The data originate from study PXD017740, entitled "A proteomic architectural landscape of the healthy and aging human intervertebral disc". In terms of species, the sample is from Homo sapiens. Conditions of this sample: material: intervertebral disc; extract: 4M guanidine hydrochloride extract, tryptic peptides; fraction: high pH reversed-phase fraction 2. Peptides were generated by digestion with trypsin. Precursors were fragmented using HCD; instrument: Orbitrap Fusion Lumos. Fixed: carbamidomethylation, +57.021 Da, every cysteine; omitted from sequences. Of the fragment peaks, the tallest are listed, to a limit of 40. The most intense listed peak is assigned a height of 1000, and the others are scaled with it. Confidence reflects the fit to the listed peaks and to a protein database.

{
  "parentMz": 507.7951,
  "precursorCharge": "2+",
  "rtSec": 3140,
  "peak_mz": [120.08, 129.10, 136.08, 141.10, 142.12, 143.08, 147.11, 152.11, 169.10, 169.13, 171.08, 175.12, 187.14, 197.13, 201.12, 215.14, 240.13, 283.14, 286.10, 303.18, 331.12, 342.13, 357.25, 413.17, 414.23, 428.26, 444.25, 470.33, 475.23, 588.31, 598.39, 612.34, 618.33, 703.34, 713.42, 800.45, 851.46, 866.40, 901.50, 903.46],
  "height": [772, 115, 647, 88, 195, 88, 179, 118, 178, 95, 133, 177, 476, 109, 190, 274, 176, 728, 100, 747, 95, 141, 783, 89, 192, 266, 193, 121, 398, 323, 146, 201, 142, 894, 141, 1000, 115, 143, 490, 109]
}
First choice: LTSDQLPIK
Assignment confidence: almost certain, 99%
Could also be: n/a
Modifications: none | Formula: C45H79N11O15 | Precursor error: -0.1 ppm | Share of listed intensity explained: 34% | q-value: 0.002 | Order taken from the database: P7-I8
Peaks accounted for: {"129.10": "y1-H2O", "147.11": "y1", "187.14": "a2", "197.13": "b2-H2O", "215.14": "b2", "331.12": "internal SDQ", "357.25": "y3", "470.33": "y4", "598.39": "y5", "713.42": "y6", "800.45": "y7", "901.50": "y8"}